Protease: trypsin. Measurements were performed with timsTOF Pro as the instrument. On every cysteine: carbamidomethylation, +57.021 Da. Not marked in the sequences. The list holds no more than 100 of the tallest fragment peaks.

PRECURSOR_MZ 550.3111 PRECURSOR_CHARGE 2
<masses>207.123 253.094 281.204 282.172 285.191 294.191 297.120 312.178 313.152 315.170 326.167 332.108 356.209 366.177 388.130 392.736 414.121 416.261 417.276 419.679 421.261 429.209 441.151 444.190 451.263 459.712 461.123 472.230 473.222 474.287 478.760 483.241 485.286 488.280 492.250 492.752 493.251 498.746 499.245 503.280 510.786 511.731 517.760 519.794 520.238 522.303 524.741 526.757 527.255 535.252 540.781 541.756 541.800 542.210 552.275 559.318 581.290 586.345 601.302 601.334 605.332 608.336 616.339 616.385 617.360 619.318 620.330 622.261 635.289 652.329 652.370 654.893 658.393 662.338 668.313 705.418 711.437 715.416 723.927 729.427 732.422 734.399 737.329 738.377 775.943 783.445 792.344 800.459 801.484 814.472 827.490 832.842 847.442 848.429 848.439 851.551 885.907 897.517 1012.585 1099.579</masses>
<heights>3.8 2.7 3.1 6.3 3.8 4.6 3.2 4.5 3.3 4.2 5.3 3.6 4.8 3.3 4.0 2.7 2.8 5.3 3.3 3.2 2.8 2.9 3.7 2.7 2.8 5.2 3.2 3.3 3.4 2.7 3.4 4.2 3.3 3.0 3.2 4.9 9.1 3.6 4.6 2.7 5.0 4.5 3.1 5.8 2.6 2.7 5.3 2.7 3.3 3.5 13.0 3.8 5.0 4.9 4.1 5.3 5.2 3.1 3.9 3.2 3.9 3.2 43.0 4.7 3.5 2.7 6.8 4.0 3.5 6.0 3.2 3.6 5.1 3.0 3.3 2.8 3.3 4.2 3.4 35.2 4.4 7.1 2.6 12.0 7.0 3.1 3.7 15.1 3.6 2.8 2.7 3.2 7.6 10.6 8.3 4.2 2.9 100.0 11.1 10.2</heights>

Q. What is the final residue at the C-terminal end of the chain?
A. Arginine [R].

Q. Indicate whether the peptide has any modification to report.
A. Nope.

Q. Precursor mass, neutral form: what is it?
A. The m/z less the proton mass (1.00728), all multiplied by 2, is 1098.608 Da.

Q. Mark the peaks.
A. 356.21 -> y7-H2O²⁺, 488.28 -> y4, 559.32 -> y5, 616.34 -> y6, 729.43 -> y7, 800.46 -> y8, 897.52 -> y9

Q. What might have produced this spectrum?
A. TTPALGAALER, probability 0.99